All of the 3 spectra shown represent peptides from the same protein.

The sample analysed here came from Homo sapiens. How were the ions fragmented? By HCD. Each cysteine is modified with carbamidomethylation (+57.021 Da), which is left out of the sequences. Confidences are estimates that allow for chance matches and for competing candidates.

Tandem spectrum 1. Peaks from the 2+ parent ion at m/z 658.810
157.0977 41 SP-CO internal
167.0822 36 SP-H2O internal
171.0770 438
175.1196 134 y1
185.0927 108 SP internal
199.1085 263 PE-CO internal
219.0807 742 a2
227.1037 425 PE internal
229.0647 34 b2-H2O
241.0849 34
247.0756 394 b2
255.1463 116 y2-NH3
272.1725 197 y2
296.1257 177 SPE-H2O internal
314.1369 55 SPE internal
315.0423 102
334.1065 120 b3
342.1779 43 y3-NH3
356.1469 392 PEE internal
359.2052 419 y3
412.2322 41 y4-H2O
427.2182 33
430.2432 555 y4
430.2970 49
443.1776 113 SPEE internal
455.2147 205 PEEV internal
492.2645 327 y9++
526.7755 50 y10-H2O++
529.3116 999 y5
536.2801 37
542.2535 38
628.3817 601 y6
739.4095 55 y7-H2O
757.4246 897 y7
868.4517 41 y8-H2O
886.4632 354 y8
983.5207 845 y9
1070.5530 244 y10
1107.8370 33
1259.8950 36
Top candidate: DMSPEEVVASPR - 90%

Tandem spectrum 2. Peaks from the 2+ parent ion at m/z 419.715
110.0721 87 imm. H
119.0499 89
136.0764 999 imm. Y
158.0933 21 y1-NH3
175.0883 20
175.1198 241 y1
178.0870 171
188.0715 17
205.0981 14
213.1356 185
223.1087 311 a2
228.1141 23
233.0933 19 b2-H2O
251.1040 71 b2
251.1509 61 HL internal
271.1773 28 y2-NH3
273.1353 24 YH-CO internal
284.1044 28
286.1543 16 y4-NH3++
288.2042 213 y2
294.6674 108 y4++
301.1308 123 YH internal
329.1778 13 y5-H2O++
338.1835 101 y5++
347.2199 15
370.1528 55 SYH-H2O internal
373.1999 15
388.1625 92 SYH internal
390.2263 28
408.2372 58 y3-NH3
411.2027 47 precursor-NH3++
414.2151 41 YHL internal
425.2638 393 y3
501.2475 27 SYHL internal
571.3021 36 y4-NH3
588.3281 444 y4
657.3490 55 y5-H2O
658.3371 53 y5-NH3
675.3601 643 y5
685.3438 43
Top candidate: YSYHLR - 99%

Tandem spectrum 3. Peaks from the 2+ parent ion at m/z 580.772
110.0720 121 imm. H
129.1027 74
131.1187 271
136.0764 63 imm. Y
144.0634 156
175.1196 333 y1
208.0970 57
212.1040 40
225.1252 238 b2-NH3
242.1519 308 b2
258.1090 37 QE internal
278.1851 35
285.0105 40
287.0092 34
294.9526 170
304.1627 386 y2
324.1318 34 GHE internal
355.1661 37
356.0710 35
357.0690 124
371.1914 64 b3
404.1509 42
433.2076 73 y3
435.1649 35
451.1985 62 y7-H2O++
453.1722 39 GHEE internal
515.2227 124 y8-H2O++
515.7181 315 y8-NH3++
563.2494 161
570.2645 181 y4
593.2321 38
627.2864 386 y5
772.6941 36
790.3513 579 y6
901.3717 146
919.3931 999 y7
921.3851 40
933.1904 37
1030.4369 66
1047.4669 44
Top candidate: LQEYGHEER - 99%

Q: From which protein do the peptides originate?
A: E3 ubiquitin-protein ligase TRIM32 (TRIM32, Q13049).

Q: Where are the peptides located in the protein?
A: LQEYGHEER (185-193), DMSPEEVVASPR (326-337), YSYHLR (643-648).

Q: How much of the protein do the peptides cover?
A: Covered: 27 of 653 residues = 4%.